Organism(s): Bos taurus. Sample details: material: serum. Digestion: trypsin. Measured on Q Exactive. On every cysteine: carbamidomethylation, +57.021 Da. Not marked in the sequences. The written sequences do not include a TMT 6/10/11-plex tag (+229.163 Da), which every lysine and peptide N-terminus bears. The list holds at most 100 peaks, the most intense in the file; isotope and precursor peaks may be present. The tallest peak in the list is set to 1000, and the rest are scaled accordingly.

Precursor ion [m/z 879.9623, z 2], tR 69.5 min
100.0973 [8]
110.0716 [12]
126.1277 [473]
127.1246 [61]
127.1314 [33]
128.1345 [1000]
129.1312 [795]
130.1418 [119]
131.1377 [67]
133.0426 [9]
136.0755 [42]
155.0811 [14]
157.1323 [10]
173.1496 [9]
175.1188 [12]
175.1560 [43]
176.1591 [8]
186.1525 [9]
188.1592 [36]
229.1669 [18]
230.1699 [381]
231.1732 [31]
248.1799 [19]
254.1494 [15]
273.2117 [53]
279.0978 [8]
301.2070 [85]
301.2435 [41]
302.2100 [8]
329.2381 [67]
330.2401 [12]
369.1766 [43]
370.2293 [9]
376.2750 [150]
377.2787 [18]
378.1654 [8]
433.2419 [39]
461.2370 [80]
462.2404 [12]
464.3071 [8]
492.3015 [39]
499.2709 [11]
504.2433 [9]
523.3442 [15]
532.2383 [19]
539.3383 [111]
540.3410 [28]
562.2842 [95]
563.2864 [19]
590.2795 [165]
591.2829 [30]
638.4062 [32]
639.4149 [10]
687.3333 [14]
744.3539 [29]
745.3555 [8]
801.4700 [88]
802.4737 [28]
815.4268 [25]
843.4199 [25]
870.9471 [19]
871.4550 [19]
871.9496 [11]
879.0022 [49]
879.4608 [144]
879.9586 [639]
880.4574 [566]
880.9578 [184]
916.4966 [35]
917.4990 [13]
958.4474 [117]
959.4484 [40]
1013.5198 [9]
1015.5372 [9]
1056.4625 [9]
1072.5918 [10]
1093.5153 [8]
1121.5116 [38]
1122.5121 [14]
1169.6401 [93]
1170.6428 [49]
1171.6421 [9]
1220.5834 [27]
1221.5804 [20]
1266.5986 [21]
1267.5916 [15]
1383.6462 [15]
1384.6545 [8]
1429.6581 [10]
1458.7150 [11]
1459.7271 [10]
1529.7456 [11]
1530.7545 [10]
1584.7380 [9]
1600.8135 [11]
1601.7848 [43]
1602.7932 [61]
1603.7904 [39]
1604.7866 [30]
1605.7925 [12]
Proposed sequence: ACEPGVDYVYK
Posterior probability: 99%
PTMs: only the fixed ones; Monoisotopic mass: 1757.9064 Da; Precursor error: +2.1 ppm; Bond coverage: 10 of 10; Species: Bos taurus
Assigned peaks: 126.1277 reporter, 127.1246 reporter, 127.1314 reporter, 128.1345 reporter, 129.1312 reporter, 130.1418 reporter, 131.1377 reporter, 133.0426 C(cam) immonium, 136.0755 Y immonium, 155.0811 PG internal, 230.1699 intact tag, 231.1732 intact tag iso1, 254.1494 PGV internal, 273.2117 a1, 279.0978 DY internal, 301.2070 b1, 302.2100 b1 iso1, 369.1766 PGVD internal, 376.2750 y1, 377.2787 y1 iso1, 378.1654 VDY internal, 433.2419 a2, 461.2370 b2, 462.2404 b2 iso1, 532.2383 PGVDY internal, 539.3383 y2, 540.3410 y2 iso1, 562.2842 a3, 563.2864 a3 iso1, 590.2795 b3, 591.2829 b3 iso1, 638.4062 y3, 639.4149 y3 iso1, 687.3333 b4, 744.3539 b5, 745.3555 b5 iso1, 801.4700 y4, 802.4737 y4 iso1, 815.4268 a6, 843.4199 b6, 870.9471 prec-H2O++, 871.4550 prec-H2O++ iso1, 871.9496 prec-H2O++ iso2, 879.9586 prec++, 880.4574 prec++ iso1, 880.9578 prec++ iso2, 916.4966 y5, 917.4990 y5 iso1, 958.4474 b7, 959.4484 b7 iso1, 1072.5918 y7, 1093.5153 a8, 1121.5116 b8, 1122.5121 b8 iso1, 1169.6401 y8, 1170.6428 y8 iso1, 1171.6421 y8 iso2, 1220.5834 b9, 1221.5804 b9 iso1, 1383.6462 b10, 1384.6545 b10 iso1, 1458.7150 y10, 1459.7271 y10 iso1